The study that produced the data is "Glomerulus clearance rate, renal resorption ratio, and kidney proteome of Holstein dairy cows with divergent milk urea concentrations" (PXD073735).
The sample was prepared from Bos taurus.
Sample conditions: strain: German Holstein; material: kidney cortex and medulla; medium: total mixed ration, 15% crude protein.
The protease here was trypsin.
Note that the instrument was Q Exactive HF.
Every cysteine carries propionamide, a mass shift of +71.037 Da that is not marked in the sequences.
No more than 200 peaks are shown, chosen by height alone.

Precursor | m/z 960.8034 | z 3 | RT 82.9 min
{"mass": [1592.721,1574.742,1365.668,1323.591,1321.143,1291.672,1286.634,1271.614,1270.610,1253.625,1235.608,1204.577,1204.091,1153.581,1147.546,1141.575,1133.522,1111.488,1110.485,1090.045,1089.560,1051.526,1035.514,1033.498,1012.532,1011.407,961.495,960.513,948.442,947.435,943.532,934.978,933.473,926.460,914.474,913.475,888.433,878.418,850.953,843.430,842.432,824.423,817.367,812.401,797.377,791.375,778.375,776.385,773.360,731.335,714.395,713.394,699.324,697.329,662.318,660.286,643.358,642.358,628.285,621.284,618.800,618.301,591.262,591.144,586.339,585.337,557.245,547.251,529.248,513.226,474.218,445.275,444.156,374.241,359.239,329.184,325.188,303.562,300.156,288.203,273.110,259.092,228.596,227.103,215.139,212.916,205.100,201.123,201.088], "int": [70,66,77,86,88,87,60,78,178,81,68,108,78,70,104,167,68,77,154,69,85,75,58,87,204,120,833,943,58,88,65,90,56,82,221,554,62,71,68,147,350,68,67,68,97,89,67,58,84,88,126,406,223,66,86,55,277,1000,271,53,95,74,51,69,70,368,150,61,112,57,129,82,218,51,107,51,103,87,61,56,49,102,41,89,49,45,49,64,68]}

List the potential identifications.
- SLGTGMMLSSWATSSIEEVAEAGPEAIR - probable

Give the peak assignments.
642.358: y(6) | 913.475: y(9) | 713.394: y(7) | 585.337: y(5) | 842.432: y(8) | 643.358: y(6) 13C | 914.474: y(9) 13C | 1012.532: y(10) | 1270.610: y(12) | 1141.575: y(11) | 843.430: y(8) 13C | 714.395: y(7) 13C | 529.248: b(6)-18 | 359.239: y(3) | 259.092: int EE | 227.103: int PE | 791.375: b(8) | 947.435: b(10)-18 | 1323.591: b(13) | 773.360: b(8)-18 | 1253.625: y(12)-17 | 1271.614: y(12) 13C | 878.418: b(9) | 586.339: y(5) 13C | 1592.721: b(16)-18 | 201.088: int AE | 1133.522: b(11)-18 | 824.423: y(8)-18 | 201.123: b(2) | 547.251: b(6) | 300.156: int EVA | 948.442: b(10)-18 13C | 288.203: y(2) | 660.286: b(7)-18

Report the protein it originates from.
(S)-2-hydroxy-acid oxidase (HAO1, E1BC79), residues 100 to 127.

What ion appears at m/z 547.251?
The ion at m/z 547.251 is b(6), corresponding to the first 6 residues (SLGTGM), charge 1+.